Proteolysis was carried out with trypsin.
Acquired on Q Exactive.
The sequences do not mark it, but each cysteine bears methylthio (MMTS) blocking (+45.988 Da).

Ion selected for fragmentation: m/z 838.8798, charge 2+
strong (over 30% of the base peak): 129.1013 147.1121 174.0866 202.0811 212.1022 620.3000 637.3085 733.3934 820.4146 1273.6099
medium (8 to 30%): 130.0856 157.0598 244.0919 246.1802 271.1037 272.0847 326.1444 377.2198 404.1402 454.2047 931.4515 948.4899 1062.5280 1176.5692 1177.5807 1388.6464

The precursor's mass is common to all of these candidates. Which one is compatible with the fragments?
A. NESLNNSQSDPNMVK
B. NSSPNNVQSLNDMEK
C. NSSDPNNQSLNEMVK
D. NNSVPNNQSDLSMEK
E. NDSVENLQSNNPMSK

Answer C: NSSDPNNQSLNEMVK.

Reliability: very strong
Peaks accounted for: y1 = 147.11 | y2 = 246.18 | y3 = 377.22 | y5 = 620.30 | y6 = 733.39 | y7 = 820.41 | y8 = 948.49 | y9 = 1062.53 | y10 = 1176.57 | y11 = 1273.61 | y11 2+ = 637.31 | y12 = 1388.65 | b2 = 202.08 | b4 = 404.14 | y1-H2O = 129.10 | y1-NH3 = 130.09 | y8-NH3 = 931.45 | b3-H2O = 271.10 | b3-NH3 = 272.08 | a2 = 174.09 | PN internal = 212.10 | NE internal = 244.09 | PNN internal = 326.14 | PNNQ internal = 454.20 | y10 iso1 = 1177.58